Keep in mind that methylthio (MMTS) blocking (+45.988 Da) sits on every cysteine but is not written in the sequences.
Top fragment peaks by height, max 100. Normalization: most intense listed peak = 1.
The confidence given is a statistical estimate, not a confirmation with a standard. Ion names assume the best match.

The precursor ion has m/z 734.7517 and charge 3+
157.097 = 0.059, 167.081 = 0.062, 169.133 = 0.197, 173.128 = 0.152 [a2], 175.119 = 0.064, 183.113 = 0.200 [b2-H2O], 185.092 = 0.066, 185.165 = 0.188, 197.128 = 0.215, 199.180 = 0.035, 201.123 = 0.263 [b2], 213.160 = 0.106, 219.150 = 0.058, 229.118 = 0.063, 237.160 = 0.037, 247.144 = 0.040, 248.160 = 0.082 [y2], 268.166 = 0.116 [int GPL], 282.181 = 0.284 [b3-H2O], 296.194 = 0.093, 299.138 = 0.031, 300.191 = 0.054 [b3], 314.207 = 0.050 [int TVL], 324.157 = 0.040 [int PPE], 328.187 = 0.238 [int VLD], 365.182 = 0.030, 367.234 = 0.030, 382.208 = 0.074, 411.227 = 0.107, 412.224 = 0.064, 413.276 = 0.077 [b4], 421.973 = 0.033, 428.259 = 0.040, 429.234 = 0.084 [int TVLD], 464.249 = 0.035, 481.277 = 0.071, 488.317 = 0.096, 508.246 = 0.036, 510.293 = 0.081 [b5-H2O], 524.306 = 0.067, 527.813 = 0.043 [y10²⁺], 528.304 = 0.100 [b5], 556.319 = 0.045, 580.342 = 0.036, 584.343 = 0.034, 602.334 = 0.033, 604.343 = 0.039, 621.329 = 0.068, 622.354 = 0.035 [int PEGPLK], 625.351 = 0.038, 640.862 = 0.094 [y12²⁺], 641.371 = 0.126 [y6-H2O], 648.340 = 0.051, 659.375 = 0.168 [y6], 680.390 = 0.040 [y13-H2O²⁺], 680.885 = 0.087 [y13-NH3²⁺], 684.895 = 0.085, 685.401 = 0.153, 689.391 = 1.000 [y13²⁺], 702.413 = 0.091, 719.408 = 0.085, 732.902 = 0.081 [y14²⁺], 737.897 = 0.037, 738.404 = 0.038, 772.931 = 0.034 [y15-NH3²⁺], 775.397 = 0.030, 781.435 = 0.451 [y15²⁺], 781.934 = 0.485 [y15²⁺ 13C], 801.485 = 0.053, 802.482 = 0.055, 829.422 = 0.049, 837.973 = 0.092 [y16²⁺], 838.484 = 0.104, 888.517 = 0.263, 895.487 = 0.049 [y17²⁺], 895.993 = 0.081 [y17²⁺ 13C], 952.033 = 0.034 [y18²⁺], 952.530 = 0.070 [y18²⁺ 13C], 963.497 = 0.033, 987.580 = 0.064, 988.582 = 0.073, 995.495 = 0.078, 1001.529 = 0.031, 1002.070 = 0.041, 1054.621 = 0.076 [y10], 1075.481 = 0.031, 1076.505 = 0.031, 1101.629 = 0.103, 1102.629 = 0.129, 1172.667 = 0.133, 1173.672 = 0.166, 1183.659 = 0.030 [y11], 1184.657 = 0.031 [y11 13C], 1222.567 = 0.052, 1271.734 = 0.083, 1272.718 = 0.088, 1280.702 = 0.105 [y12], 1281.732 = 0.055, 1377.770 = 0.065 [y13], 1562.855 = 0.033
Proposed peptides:
* VTVLDIPSPPEGPLKPSNITK	0.99
Molecular formula: C100H168N24O31
Theoretical neutral mass: 2201.2307 Da
Matched intensity: 53%
Bonds covered: 12 of 20
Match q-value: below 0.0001
Protein's organism: Diaphorina citri
Observed mass: 2201.233 Da
Order taken from the database: V1-T2, G12-K15, P16-I19, T20-K21
Apparently also in the isolation window: VPVANVSVVDLTVR [z=2] - 175.119 (y1); 197.128 (b2); 296.194 (b3); 367.234 (b4); 481.277 (b5); 488.317 (y4); 580.342 (b6); 702.413 (y6); 801.485 (y7); 888.517 (y8); 987.580 (y9); 1101.629 (y10); 1172.667 (y11); 1271.734 (y12)

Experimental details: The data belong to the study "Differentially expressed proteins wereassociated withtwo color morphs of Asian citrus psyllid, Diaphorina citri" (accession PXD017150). Organism: Diaphorina citri. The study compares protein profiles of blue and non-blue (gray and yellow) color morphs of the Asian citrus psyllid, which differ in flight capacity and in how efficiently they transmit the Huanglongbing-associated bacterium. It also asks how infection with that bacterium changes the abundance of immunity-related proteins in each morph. Digestion protease: trypsin. Acquisition instrument: Q Exactive.